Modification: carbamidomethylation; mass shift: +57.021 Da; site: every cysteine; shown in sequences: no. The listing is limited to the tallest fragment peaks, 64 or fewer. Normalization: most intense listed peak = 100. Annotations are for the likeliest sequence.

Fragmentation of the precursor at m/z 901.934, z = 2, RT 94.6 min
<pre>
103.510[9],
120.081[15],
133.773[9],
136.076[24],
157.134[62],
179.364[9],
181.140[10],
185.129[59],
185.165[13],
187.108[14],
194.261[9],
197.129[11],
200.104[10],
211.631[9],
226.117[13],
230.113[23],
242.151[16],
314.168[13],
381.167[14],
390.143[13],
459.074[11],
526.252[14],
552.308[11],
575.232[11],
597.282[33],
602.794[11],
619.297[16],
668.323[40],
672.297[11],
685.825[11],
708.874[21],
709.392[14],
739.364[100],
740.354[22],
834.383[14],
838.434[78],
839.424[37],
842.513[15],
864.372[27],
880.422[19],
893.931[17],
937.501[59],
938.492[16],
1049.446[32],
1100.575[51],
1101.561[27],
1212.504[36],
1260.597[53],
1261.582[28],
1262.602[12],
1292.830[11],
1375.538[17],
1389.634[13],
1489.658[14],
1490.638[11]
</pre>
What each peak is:
mz,ion
181.140,y(1) +R(+6)
526.252,y(4) +QCG
597.282,y(5) +A
668.323,y(6) +A
739.364,y(7) +A
838.434,y(8) +V
937.501,y(9) +V
1100.575,y(10) +Y
1260.597,y(11) +C
185.129,b(2) +AI
314.168,b(3) +E
381.167,y(3)-NH3
157.134,a(2)
200.104,internal AQ
230.113,internal TQ
242.151,internal VAA
390.143,internal TQC
136.076,immonium Y
Possible sequences:
  AIETQCYVVAAAQCGR(+6): 99%
Calculated monoisotopic mass: 1801.8547 Da; Matched intensity: 53%; Protein match: Deaminated glutathione amidase (NIT1, Q86X76); Residues: 246-261

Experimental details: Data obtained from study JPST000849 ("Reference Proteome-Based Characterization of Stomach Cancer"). The sample material stems from Homo sapiens. Experimental condition: strain: SNU-5; material: cells; health: stomach cancer; fraction: fraction 7. Proteolysis: trypsin. MS2 spectra: HCD, acquired on Q Exactive.